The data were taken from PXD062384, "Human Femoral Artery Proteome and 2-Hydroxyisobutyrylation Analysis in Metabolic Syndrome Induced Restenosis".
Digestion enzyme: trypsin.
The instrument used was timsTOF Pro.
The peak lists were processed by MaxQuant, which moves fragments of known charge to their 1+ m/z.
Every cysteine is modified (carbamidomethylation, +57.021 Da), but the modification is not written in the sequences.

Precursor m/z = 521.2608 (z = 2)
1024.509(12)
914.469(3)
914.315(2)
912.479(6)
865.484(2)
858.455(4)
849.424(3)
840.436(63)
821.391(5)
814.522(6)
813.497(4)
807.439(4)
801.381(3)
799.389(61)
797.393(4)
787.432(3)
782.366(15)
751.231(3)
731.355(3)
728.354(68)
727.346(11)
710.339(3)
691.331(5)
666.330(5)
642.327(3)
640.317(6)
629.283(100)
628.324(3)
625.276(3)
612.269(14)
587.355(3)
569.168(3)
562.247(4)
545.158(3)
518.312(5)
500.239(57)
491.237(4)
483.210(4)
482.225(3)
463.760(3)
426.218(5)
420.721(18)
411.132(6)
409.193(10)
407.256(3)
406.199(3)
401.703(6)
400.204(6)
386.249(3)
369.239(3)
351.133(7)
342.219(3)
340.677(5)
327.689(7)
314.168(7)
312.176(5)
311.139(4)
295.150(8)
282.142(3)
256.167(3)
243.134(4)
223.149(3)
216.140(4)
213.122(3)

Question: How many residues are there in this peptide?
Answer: Number of residues: 9.

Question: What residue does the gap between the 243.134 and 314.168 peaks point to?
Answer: The observed gap, 71.034, agrees with the residue mass of alanine (A), 71.037.

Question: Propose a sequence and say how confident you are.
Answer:
1. ELAVEGMHR	0.99

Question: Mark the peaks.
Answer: 312.18: y2, 500.24: y4, 629.28: y5, 728.35: y6, 799.39: y7, 400.20: y7++, 912.48: y8, 243.13: b2, 314.17: b3, 295.15: y2-NH3, 483.21: y4-NH3, 710.34: y6-H2O, 782.37: y7-NH3

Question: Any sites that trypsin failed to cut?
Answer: None present.

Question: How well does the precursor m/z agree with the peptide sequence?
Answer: The computed m/z is 521.2609; the error is therefore -0.3 ppm.

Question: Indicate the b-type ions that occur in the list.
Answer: b2 and b3.